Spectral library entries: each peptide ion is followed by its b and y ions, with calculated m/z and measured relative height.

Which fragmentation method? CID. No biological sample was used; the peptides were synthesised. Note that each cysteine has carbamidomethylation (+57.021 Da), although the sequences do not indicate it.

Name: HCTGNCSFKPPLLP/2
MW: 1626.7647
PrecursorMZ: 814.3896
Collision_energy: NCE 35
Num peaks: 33
229.155 1 y2
298.097 2 b2
342.239 1 y3
399.145 1 b3
406.257 1 y7 2+
409.139 1 b7 2+
439.292 1 y4
456.166 1 b4
536.344 12 y5
546.721 1 b9 2+
570.209 5 b5
586.810 1 y10 2+
595.247 1 b10 2+
615.321 1 y11 2+
664.439 2 y6
665.845 1 y12 2+
700.316 9 b12 2+
730.240 2 b6
745.860 2 y13 2+
756.858 100 b13 2+
817.272 1 b7
898.540 1 y8
964.340 9 b8
1058.570 1 y9
1092.435 17 b9
1172.613 1 y10
1189.488 1 b10
1229.635 1 y11
1286.541 1 b11
1330.682 5 y12
1399.625 1 b12
1490.713 1 y13
1512.709 1 b13

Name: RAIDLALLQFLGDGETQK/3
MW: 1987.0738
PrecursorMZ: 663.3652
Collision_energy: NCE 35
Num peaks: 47
228.146 2 b2
228.632 2 b4 2+
253.134 1 y4 2+
275.171 1 y2
285.174 1 b5 2+
339.159 2 y6 2+
341.230 4 b3
376.219 17 y3
377.235 7 b7 2+
424.211 2 y8 2+
433.777 17 b8 2+
456.257 4 b4
497.746 22 y9 2+
497.806 22 b9 2+
505.262 9 y4
561.775 11 y10 2+
562.283 17 y5
569.341 5 b5
571.340 53 b10 2+
618.317 9 y11 2+
627.882 100 b11 2+
640.378 17 b6
656.393 18 b12 2+
674.859 3 y12 2+
677.310 20 y6
713.906 26 b13 2+
734.332 70 y7
742.417 14 b14 2+
753.462 23 b7
766.920 4 y14 2+
806.938 47 b15 2+
824.433 6 y15 2+
847.416 21 y8
857.462 18 b16 2+
866.546 10 b8
880.975 16 y16 2+
916.494 3 y17 2+
921.491 34 b17 2+
994.484 23 y9
994.604 23 b9
1122.543 4 y10
1141.673 10 b10
1235.627 1 y11
1254.757 1 b11
1419.748 1 y13
1483.827 1 b14
1612.869 1 b15

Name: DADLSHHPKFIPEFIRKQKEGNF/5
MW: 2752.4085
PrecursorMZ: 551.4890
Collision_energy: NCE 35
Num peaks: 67
166.086 5 y1
187.071 9 b2
259.449 1 b7 3+
280.129 1 y2
284.152 2 y7 3+
291.800 1 b8 3+
297.648 1 y5 2+
334.498 1 b9 3+
337.151 1 y3
361.677 1 y6 2+
373.880 3 y9 3+
383.521 1 b10 3+
388.670 2 b7 2+
415.182 3 b4
422.903 1 y10 3+
437.196 1 b8 2+
466.193 2 y4
496.581 24 b13 3+
501.244 3 b9 2+
502.214 5 b5
503.775 5 y8 2+
535.963 5 y13 3+
545.604 1 b14 3+
560.317 17 y9 2+
574.778 8 b10 2+
583.298 2 b15 3+
627.684 7 y15 3+
631.320 46 b11 2+
633.851 51 y10 2+
639.273 100 b6
678.030 4 b17 3+
679.846 18 b12 2+
698.373 18 y11 2+
722.347 3 y6
744.367 35 b13 2+
746.899 58 y12 2+
751.408 5 y18 3+
763.415 7 b19 3+
776.332 12 b7
780.418 11 y19 3+
803.441 3 y13 2+
806.429 1 b20 3+
817.902 5 b14 2+
818.113 5 y20 3+
825.436 1 b21 3+
850.442 1 y7
856.455 1 y21 3+
863.450 1 b22 3+
873.385 1 b8
874.444 1 b15 2+
876.975 8 y14 2+
880.134 1 y22 3+
941.023 1 y15 2+
952.494 1 b16 2+
989.549 2 y16 2+
1001.480 1 b9
1006.543 1 y8
1016.542 1 b17 2+
1058.078 1 y17 2+
1080.571 1 b18 2+
1119.627 1 y9
1144.619 1 b19 2+
1148.548 1 b10
1226.666 1 y20 2+
1261.632 1 b11
1395.738 1 y11
1492.791 1 y12

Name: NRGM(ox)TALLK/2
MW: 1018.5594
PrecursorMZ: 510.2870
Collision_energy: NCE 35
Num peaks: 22
147.113 6 y1
238.108 3 b4 2+
260.197 27 y2
271.151 7 b2
273.186 3 y5 2+
324.150 6 b6 2+
328.173 2 b3
373.281 14 y3
375.215 35 y7 2+
380.692 14 b7 2+
437.234 13 b8 2+
444.318 10 y4
453.266 17 y8 2+
475.208 14 b4
545.366 6 y5
576.256 3 b5
647.293 24 b6
692.401 6 y6
749.423 12 y7
760.377 100 b7
873.461 84 b8
905.524 1 y8

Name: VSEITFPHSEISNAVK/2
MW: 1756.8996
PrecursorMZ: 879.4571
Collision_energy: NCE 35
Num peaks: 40
246.181 1 y2
316.150 1 b3
317.218 1 y3
424.230 1 y8 2+
429.234 3 b4
431.261 1 y4
456.235 1 b8 2+
492.759 2 y9 2+
518.293 3 y5
530.282 1 b5
541.285 5 y10 2+
564.272 2 b10 2+
614.820 2 y11 2+
620.814 1 b11 2+
631.377 4 y6
665.344 4 y12 2+
677.350 5 b6
721.886 7 y13 2+
756.870 2 b14 2+
760.420 2 y7
774.403 1 b7
786.407 5 y14 2+
806.404 1 b15 2+
829.923 3 y15 2+
847.452 6 y8
911.462 2 b8
984.511 5 y9
998.494 2 b9
1081.564 100 y10
1127.537 2 b10
1228.632 19 y11
1240.621 4 b11
1327.653 1 b12
1329.680 16 y12
1441.696 1 b13
1442.764 1 y13
1512.733 3 b14
1571.806 1 y14
1611.801 4 b15
1658.838 1 y15

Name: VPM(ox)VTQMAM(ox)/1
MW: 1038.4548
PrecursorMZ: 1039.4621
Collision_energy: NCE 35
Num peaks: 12
344.164 13 b3
368.131 2 y3
443.232 8 b4
496.189 8 y4
544.280 7 b5
597.237 11 y5
672.339 32 b6
696.305 6 y6
803.379 57 b7
843.341 6 y7
874.416 100 b8
940.394 10 y8

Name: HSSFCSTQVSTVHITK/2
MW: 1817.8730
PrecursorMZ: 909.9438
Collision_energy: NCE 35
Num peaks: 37
312.130 1 b3
361.245 10 y3
459.199 4 b4
498.303 43 y4
517.722 3 b9 2+
561.238 1 b10 2+
597.372 11 y5
611.761 1 b11 2+
619.229 10 b5
661.296 2 b12 2+
680.848 3 y12 2+
698.420 18 y6
706.261 8 b6
729.825 84 b13 2+
754.382 8 y13 2+
785.452 51 y7
786.367 100 b14 2+
797.898 9 y14 2+
807.309 5 b7
836.891 59 b15 2+
841.414 36 y15 2+
884.520 26 y8
935.368 19 b8
1012.579 11 y9
1034.436 38 b9
1113.626 19 y10
1121.468 6 b10
1200.658 22 y11
1222.516 13 b11
1321.584 46 b12
1360.689 18 y12
1458.643 13 b13
1507.757 18 y13
1571.727 7 b14
1594.789 29 y14
1672.775 1 b15
1681.821 5 y15

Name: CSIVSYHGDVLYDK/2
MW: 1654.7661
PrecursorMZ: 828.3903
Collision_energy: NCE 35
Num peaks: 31
262.140 14 y2
361.154 9 b3
405.206 36 y7 2+
424.192 13 b7 2+
425.203 48 y3
460.222 7 b4
510.216 11 b9 2+
538.287 57 y4
547.254 3 b5
555.267 25 y9 2+
559.750 6 b10 2+
616.292 10 b11 2+
637.356 15 y5
704.859 9 y12 2+
710.318 15 b6
748.375 3 y13 2+
752.383 19 y6
755.338 17 b13 2+
809.404 33 y7
847.377 11 b7
904.398 3 b8
946.463 45 y8
1019.425 23 b9
1109.526 45 y9
1118.494 77 b10
1196.558 55 y10
1231.578 100 b11
1295.627 33 y11
1394.641 74 b12
1408.711 2 y12
1509.668 72 b13